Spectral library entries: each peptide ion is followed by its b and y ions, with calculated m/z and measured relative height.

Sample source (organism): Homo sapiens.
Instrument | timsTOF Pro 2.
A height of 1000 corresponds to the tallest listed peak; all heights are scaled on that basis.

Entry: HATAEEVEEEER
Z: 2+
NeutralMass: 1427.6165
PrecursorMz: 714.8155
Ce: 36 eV
m/z  Rel. Int.  label
310.151  726  b3
562.247  1000  y4
639.273  301  b6
738.342  575  b7
919.400  863  y7
1048.443  575  y8
1119.480  438  y9
1220.528  479  y10
1291.565  781  y11
END

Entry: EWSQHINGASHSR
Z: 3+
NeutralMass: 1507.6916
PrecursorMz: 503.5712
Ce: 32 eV
m/z  Rel. Int.  label
262.151  522  y2
399.210  331  y3
486.242  783  y4
489.747  458  y9++
553.776  522  y10++
557.279  567  y5
597.292  344  y11++
614.300  217  y6
668.279  293  b5
690.332  229  y12++
728.343  1000  y7
841.427  713  y8
978.486  140  y9
1023.464  146  b9
1106.545  287  y10
END

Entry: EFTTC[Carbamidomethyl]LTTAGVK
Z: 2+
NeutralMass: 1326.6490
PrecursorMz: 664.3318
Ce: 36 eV
m/z  Rel. Int.  label
277.118  1000  b2
374.240  772  y4
576.335  759  y6
689.419  544  y7
849.450  759  y8
950.498  924  y9
1051.545  684  y10
END

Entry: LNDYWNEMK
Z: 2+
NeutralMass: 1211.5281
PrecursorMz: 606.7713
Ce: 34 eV
m/z  Rel. Int.  label
278.153  637  y2
343.161  894  b3
407.196  1000  y3
521.239  363  y4
707.318  628  y5
870.381  451  y6
985.408  407  y7
1099.451  451  y8
END

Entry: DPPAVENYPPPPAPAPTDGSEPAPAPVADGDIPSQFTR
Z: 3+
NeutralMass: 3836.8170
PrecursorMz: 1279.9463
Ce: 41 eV
m/z  Rel. Int.  label
381.177  675  b4
423.235  265  y3
735.378  458  y6
737.370  711  y14++
869.942  1000  y17++
886.394  687  b8
1135.538  277  y10
1247.098  940  y25++
1282.617  626  y26++
1345.642  133  b13
END

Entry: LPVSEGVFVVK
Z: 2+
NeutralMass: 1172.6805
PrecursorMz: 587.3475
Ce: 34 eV
m/z  Rel. Int.  label
246.181  154  y2
310.213  581  b3
397.245  392  b4
492.318  692  y4
591.386  371  y5
648.408  392  y6
777.451  315  y7
829.445  497  b8
864.483  1000  y8
963.551  315  y9
1060.604  482  y10
END